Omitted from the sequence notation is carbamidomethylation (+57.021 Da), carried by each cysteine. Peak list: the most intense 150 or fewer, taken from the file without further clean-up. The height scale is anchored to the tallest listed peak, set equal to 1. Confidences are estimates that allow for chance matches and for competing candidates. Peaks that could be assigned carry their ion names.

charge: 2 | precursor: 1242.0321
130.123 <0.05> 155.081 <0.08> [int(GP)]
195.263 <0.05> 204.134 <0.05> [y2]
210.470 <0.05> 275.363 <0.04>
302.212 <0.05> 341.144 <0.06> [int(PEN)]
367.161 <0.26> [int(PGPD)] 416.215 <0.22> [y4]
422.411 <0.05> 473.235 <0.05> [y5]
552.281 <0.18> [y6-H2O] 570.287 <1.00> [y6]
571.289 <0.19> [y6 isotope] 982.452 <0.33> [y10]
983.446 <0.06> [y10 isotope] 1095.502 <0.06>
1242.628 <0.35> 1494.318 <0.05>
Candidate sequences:
* VDASGPENCSAEGNLPDAEPGPDGK | tentative, 60%
* other | tentative, 40%

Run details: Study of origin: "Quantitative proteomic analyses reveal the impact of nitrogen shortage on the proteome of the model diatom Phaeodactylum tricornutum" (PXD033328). The sample was taken from Phaeodactylum tricornutum. Cleavage enzyme: trypsin. Instrument used: Q Exactive HF. Fragmentation used: HCD.